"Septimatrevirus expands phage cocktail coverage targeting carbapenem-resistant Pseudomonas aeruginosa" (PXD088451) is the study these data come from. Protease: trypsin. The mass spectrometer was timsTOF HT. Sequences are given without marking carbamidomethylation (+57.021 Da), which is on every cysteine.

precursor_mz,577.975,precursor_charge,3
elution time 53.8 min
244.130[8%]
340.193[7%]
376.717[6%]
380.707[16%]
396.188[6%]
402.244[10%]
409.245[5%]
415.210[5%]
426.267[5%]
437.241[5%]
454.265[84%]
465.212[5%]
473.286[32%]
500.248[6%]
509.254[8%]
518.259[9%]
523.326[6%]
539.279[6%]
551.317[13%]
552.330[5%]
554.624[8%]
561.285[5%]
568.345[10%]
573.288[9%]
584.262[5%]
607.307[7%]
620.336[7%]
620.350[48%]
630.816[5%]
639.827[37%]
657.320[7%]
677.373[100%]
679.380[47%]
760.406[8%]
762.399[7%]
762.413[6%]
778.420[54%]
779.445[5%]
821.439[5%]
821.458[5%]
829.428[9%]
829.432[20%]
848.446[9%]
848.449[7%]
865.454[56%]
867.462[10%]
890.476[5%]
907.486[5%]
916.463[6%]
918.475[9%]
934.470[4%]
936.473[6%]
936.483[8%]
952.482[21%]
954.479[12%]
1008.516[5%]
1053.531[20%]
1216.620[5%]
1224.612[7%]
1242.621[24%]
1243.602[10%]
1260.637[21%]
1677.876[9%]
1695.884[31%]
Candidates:
#1 KDPIPQTSSTGFANLR 99%
Elemental formula: C75H122N22O25
Calculated monoisotopic mass: 1730.8951 Da
Share of listed intensity explained: 69%
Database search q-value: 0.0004
Protein: Tail fiber protein (A0A6M4B7C7)
Protein positions: 40-55
Stretches of unproven order: K1-D2, P3-I4, N14-R16
Assigned peaks: 402.244 y3 | 473.286 y4 | 620.350 y5 | 677.373 y6 | 778.420 y7 | 865.454 y8 | 952.482 y9 | 1053.531 y10 | 639.827 y12(2+) | 244.130 b2 | 454.265 b4 | 551.317 b5 | 679.380 b6 | 340.193 b6(2+) | 867.462 b8 | 954.479 b9 | 760.406 y7-H2O | 380.707 y7-H2O(2+) | 934.470 y9-H2O | 518.259 y10-H2O(2+) | 1260.637 y12-H2O | 630.816 y12-H2O(2+) | 437.241 b4-NH3 | 762.413 b7-H2O | 936.483 b9-H2O | 657.320 b13-NH3(2+) | 523.326 a5